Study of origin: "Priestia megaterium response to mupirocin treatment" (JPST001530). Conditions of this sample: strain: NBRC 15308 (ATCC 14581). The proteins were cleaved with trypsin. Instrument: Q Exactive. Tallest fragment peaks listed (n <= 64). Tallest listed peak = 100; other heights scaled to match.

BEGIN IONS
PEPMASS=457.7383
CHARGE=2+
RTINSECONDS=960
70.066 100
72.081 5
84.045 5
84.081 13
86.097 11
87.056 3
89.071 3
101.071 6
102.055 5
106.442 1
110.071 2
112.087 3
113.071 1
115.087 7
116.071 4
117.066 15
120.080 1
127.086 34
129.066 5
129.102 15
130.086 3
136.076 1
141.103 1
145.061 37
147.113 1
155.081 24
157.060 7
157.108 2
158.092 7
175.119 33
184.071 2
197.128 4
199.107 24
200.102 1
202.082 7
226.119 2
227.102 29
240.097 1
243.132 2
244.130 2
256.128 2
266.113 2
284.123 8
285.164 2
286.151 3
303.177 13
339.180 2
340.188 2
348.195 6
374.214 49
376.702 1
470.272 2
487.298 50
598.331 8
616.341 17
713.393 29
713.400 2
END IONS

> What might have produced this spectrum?
  SGGPELAQR - 99%

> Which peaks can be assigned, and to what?
y1	175.119
y2	303.177
y3	374.214
y4	487.298
y5	616.341
y6	713.393
b2	145.061
b3	202.082
y1-H2O	157.108
y1-NH3	158.092
y2-NH3	286.151
y4-NH3	470.272
y5-H2O	598.331
y6-H2O++	348.195
y7-H2O++	376.702
b3-H2O	184.071
a2	117.066
GP-CO internal	127.086
GP internal	155.081
PE-CO internal	199.107
AQ internal	200.102
PE internal	227.102
EL internal	243.132
GPE-H2O internal	266.113
GPE internal	284.123
PEL internal	340.188
imm P	70.066
imm E-H2O	84.045
imm L/I	86.097
imm Q	101.071
imm E	102.055
imm R-NH3	112.087

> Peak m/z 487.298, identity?
m/z 487.298 is due to y4, that is, the last 4 residues (LAQR), charge 1+.

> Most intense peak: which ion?
m/z 70.066 is due to imm P, that is, the immonium ion of proline.